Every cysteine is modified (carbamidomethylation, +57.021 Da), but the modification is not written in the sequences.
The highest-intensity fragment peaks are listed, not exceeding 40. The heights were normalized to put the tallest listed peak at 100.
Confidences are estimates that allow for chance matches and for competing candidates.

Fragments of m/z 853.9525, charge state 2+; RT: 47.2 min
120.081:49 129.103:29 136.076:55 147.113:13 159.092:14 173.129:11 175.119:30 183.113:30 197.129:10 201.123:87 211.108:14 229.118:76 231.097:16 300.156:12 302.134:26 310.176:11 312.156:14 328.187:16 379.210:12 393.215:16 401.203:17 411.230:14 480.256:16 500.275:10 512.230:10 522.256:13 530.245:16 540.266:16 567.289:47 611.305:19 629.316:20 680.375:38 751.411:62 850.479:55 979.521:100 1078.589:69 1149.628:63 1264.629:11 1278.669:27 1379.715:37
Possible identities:
  EVVTEAVEVAISTGFR (confidence 99%)
Mods: none; Monoisotopic mass: 1705.8887 Da; Mass error: +1.0 ppm; Matched intensity: 78%; Source protein: Aldo keto reductase (EmuJ_000156200, A0A087W016); Taxon: Echinococcus multilocularis; Observed mass: 1705.890 Da; Order taken from the database: E1-V2, G14-F15
Fragment assignments:
  175.119 y1
  379.210 y3
  480.256 y4
  567.289 y5
  680.375 y6
  751.411 y7
  850.479 y8
  979.521 y9
  1078.589 y10
  1149.628 y11
  1278.669 y12
  1379.715 y13
  229.118 b2
  328.187 b3
  629.316 b6
  211.108 b2-H2O
  310.176 b3-H2O
  540.266 b5-H2O
  611.305 b6-H2O
  201.123 a2
  231.097 internal-TE
  300.156 internal-EAV
  302.134 internal-TEA
  401.203 internal-VTEA
  120.081 imm F

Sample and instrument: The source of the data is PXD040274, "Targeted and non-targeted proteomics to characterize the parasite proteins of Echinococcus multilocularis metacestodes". The sample was taken from Echinococcus multilocularis. Sample conditions: material: metacestode vesicle tissue; method: nanoLC C18, Q Exactive, data-dependent label-free. Cleaved with trypsin. Acquired with HCD fragmentation.